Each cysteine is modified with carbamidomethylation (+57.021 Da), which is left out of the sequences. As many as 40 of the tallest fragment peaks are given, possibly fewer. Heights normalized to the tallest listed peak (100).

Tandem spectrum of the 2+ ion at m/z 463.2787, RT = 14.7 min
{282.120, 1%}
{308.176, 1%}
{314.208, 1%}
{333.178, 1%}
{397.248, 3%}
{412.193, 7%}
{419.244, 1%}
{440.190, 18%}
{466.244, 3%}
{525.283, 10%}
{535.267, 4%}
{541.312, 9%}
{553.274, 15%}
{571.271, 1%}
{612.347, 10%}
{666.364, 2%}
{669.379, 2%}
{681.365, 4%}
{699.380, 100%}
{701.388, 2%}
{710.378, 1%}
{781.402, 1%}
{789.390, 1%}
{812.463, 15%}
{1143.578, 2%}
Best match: LISASGHIK, probability 99%
Mods: none; Elemental formula: C41H72N12O12; Error: +3.9 ppm; Intensity explained: 66%; Backbone bonds with an ion: 5 of 8; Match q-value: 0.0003; Observed mass: 924.543 Da; Order not shown by the fragments: S5-H7, I8-K9
Ions assigned:
ion	m/z
y7	699.380
y8	812.463
y6	612.347
y5	541.312
y7-H2O	681.365
b7	666.364
b3	314.208
internal SGH	282.120

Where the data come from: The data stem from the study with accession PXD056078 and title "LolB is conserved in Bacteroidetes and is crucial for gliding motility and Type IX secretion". Organism: Flavobacterium johnsoniae. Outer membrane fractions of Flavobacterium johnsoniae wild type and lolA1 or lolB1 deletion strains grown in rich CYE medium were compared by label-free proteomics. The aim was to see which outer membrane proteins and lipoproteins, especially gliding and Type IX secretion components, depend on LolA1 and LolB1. Cleaved with trypsin. Instrument | timsTOF Pro.